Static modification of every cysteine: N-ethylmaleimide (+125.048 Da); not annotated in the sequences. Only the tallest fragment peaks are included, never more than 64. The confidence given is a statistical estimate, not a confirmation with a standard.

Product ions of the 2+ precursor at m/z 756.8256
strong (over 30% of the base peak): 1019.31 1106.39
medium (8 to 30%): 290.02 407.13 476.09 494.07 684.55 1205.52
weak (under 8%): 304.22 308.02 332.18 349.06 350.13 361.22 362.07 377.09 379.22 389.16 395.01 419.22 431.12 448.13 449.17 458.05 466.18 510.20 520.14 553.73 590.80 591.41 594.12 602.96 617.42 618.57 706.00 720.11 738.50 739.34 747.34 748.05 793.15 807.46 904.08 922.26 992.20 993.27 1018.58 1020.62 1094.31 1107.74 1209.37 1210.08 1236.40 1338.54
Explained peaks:
mz,ion
290.02,b3-H2O
304.22,y2
308.02,b3
379.22,a4
389.16,b4-H2O
407.13,b4
419.22,y3
466.18,a5
476.09,b5-H2O
494.07,b5
510.20,y9²⁺
520.14,y4
553.73,y10²⁺
684.55,y12²⁺
720.11,b7
793.15,y7
993.27,b10
1019.31,y9
1094.31,b11
1106.39,y10
1205.52,y11
1209.37,b12
Leading candidate: GSYVSPESDATDER
Posterior probability: 99%
PTMs: none
Molecular formula: C61H93N17O28
Monoisotopic mass: 1511.6376 Da
Precursor error: -0.6 ppm
Cleavages seen: 8 of 13
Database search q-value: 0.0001
Neutral mass: 1511.637 Da

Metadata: enzyme=trypsin. The peptide ions were fragmented by CID; the mass spectrometer was Orbitrap Fusion Lumos. Fragment m/z values are accurate only to about 0.5.